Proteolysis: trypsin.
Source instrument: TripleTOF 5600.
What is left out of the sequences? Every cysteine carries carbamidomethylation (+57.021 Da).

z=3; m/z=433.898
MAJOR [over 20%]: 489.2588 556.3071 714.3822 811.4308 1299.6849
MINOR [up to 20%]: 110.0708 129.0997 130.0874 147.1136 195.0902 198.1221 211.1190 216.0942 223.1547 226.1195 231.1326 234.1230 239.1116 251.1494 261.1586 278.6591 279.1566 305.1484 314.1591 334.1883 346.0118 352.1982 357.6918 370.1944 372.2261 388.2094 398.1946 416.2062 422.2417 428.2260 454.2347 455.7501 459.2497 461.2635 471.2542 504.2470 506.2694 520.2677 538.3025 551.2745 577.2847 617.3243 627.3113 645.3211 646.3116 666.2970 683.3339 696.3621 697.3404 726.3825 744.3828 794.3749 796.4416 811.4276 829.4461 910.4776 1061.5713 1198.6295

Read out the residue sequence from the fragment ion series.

Neutral mass 1298.672 Da (precursor m/z 433.898, 3+).

Starting from water plus a proton (19.018), the y series reads from the C-terminus:
y1 147.1136: +128.0958 = K
y2 261.1586: +114.0450 = N
y4 504.2470: +243.0884 = possibly D + Q, or E + N, or G + W
y5 617.3243: +113.0773 = L/I
y6 714.3822: +97.0579 = P
y7 811.4308: +97.0486 = P
y9 1061.5713: +250.1405 = possibly H + L/I
y10 1198.6295: +137.0582 = H
MH+ - last y ion: 101.05 = T

The b ladder begins at 1.007 (a proton) and is read from the N-terminus:
b2 239.1116: +238.1043 = possibly H + T
b3 352.1982: +113.0866 = L/I
b4 489.2588: +137.0606 = H
b ion 796.4416: +307.1828 = a stretch of undetermined residues
b ion 910.4776: +114.0360 = N
Going from the last b ion to the whole peptide (MH+ minus water): 371.19 = a stretch of undetermined residues

Across the two ladders, b 910.4776 to the complement of y 261.1586: 129.05 = E

The spectrum is assigned to THIHPPLNENK, calculated mass 1298.673 Da. Caveat: nothing in these steps tells L from I.

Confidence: 99%
Matched peaks: 110.0708 -> immonium H, 130.0874 -> y1-17, 147.1136 -> y1, 211.1190 -> a2, 239.1116 -> b2, 261.1586 -> y2, 334.1883 -> b3-18, 352.1982 -> b3, 357.6918 -> y6^2+, 388.2094 -> HIH internal, 422.2417 -> PPLN internal, 428.2260 -> parent-17^3+, 455.7501 -> b8^2+, 461.2635 -> a4, 471.2542 -> b4-18, 489.2588 -> b4, 504.2470 -> y4, 520.2677 -> b9^2+, 577.2847 -> b10^2+, 617.3243 -> y5, 696.3621 -> y6-18, 697.3404 -> y6-17, 714.3822 -> y6, 796.4416 -> b7, 811.4308 -> y7, 910.4776 -> b8, 1061.5713 -> y9, 1198.6295 -> y10, 1299.6849 -> parent